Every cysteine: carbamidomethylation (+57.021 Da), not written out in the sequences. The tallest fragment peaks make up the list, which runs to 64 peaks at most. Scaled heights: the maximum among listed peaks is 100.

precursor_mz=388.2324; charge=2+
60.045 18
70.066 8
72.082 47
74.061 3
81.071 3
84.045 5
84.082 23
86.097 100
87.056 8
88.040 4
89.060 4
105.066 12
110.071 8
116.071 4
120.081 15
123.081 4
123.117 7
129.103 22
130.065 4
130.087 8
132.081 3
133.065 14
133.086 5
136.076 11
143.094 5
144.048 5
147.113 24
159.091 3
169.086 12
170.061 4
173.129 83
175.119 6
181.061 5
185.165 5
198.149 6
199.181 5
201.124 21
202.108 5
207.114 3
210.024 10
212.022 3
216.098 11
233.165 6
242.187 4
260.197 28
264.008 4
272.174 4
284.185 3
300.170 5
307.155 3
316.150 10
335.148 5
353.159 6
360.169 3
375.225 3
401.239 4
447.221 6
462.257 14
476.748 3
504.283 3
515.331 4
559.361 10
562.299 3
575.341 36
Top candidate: SLISDLK
Conf.: very strong, 98%
Modifications: none | Elemental formula: C34H62N8O12 | Monoisotopic mass: 774.4487 Da | Bonds covered: 5 of 6 | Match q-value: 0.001 | Species: Saccharomyces cerevisiae | Precursor neutral mass: 774.450 Da | Order not fixed by the main ion series: S1-L2
Fragment annotation: y1 = 147.113, y2 = 260.197, y3 = 375.225, y4 = 462.257, y5 = 575.341, b2 = 201.124, b4 = 401.239, y1-18 = 129.103, y1-17 = 130.087, y2-18 = 242.187, a1 = 60.045, a2 = 173.129, internal-ISD = 316.150, immonium K-17 = 84.082, immonium L/I = 86.097, immonium D = 88.040

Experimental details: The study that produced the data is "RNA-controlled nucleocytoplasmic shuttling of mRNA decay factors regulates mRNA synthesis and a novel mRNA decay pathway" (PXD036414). The sample comes from Saccharomyces cerevisiae. Experimental condition: treatment: anti-FLAG pull-down (bait Xrn1-FLAG); extract: SDS-PAGE in-gel tryptic digest. Protein cleavage by trypsin. Acquisition: HCD on Q Exactive.